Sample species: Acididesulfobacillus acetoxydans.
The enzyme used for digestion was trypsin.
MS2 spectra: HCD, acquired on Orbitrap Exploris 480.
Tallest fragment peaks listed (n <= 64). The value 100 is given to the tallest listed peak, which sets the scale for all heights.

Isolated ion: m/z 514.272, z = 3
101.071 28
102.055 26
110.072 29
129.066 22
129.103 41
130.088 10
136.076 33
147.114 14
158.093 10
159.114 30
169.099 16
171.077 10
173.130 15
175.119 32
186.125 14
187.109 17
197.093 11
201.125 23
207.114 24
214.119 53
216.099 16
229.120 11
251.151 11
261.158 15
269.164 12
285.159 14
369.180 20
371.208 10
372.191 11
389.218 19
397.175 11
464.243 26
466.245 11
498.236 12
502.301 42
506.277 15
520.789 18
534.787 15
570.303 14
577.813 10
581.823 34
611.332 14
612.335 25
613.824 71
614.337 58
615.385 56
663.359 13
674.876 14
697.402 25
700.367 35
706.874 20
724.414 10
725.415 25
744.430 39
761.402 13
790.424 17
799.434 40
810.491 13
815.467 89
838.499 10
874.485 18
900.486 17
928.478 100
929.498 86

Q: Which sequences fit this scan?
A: GASVSAGHLM[Oxidation]PTQLR, confident

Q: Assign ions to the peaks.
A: 101.07: a(2), 110.07: immonium H, 129.07: b(2), 158.09: y(1)-NH3, 175.12: y(1), 216.10: b(3), 506.28: y(8)^2, 534.79: y(9)^2, 570.30: y(10)^2, 581.82: y(11)-CH4SO^2, 613.82: y(11)^2, 663.36: y(12)^2, 674.88: y(13)-CH4SO^2, 697.40: y(6)-CH4SO, 706.87: y(13)^2, 761.40: y(6), 810.49: y(7)-CH4SO, 874.49: y(7)
Probable second peptide in the scan: VNAELLQNK (2+), giving 147.11: y(1), 214.12: b(2), 261.16: y(2), 285.16: b(3), 389.22: y(3), 502.30: y(4), 615.39: y(5), 744.43: y(6), 815.47: y(7)